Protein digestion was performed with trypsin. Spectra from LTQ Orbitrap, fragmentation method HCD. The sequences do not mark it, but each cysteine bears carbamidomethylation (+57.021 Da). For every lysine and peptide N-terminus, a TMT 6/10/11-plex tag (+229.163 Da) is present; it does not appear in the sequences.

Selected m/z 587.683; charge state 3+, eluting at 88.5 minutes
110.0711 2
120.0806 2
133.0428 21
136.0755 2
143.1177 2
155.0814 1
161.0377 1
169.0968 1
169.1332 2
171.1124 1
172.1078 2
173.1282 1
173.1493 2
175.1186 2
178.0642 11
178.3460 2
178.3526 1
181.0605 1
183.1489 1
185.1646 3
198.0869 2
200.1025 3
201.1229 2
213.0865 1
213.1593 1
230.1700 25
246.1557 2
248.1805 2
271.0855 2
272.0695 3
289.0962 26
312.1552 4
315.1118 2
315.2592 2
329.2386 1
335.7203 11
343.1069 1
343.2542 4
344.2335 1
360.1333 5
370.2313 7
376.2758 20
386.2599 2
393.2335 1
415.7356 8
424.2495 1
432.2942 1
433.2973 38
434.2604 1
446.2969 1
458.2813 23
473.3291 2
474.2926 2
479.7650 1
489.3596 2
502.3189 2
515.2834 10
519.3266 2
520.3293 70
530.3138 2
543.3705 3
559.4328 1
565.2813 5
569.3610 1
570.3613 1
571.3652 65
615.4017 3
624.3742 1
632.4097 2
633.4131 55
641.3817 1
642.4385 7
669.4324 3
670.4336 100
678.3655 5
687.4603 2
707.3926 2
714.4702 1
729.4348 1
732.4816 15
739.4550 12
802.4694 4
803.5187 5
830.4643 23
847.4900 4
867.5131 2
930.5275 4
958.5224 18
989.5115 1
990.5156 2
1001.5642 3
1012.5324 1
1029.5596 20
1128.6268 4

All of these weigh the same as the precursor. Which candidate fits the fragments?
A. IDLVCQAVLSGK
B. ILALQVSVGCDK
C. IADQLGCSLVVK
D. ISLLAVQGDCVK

Final answer: A, IDLVCQAVLSGK. b and y ions matched to peaks: 14 for A, 3 for B, 2 for C and 3 for D.

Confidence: firm, 99%
Peak labels: b4 670.4336; y3 520.3293; b3 571.3652; y4 633.4131; y2 433.2973; int(CQ) 289.0962; cleaved tag 230.1700; b2 458.2813; b5 830.4643; imm C(cam) 133.0428; b7 1029.5596; y1 376.2758; b6 958.5224; y5 732.4816; a4 642.4385; int(CQA) 360.1333; y6 803.5187; a5 802.4694; b1 343.2542; b8 1128.6268; a6 930.5275; y4-H2O 615.4017; a3 543.3705; int(LV-CO) 185.1646; int(QA) 200.1025; a7 1001.5642; int(LS) 201.1229; a1 315.2592; y3-H2O 502.3189; int(QA-CO) 172.1078; int(AV-CO) 143.1177; int(LS-CO) 173.1282; b7-NH3 1012.5324; int(LV) 213.1593; int(AV) 171.1124; y5-H2O 714.4702